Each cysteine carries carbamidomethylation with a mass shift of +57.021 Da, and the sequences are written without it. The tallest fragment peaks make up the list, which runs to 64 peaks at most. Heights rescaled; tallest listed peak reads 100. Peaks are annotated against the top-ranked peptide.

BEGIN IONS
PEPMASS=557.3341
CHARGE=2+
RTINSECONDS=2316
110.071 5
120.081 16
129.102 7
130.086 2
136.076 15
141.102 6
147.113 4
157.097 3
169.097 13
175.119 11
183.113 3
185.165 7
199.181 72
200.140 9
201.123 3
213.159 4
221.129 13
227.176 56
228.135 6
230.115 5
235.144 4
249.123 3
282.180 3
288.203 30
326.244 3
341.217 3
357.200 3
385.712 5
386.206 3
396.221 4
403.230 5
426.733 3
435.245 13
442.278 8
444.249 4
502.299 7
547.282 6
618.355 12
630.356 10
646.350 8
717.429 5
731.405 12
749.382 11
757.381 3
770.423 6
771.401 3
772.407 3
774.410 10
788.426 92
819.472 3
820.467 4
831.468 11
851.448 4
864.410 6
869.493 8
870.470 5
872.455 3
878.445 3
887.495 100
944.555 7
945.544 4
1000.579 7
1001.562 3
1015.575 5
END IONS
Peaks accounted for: 175.119 [y1 +R]; 288.203 [y2 +L]; 403.230 [y3 +D]; 502.299 [y4 +V]; 630.356 [y5 +Q]; 731.405 [y6 +T]; 788.426 [y7 +G]; 887.495 [y8 +V]; 444.249 [y8 2+]; 1000.579 [y9 +L]; 227.176 [b2 +LL]; 326.244 [b3 +V]; 386.206 [y3-NH3]; 357.200 [y6-H2O 2+]; 770.423 [y7-H2O]; 771.401 [y7-NH3]; 385.712 [y7-H2O 2+]; 870.470 [y8-NH3]; 435.245 [y8-H2O 2+]; 199.181 [a2]; 129.102 [int VG-CO]; 157.097 [int VG]; 185.165 [int LV-CO]; 200.140 [int QV-CO]; 213.159 [int LV]; 228.135 [int QV]; 230.115 [int TQ]
Likeliest peptide: LLVGTQVDLR
Confidence: 0.99
PTMs: none | Elemental formula: C49H88N14O15 | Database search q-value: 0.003 | Cleavage: one end was not made by the enzyme

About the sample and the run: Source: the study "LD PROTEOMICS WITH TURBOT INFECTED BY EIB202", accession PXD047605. organism=Scophthalmus maximus. Sample conditions: material: liver lipid droplets; time: 48 hours post-injection; treatment: PBS injection (control). The digesting enzyme was trypsin. The spectra come from Q Exactive HF, and fragmentation was by HCD.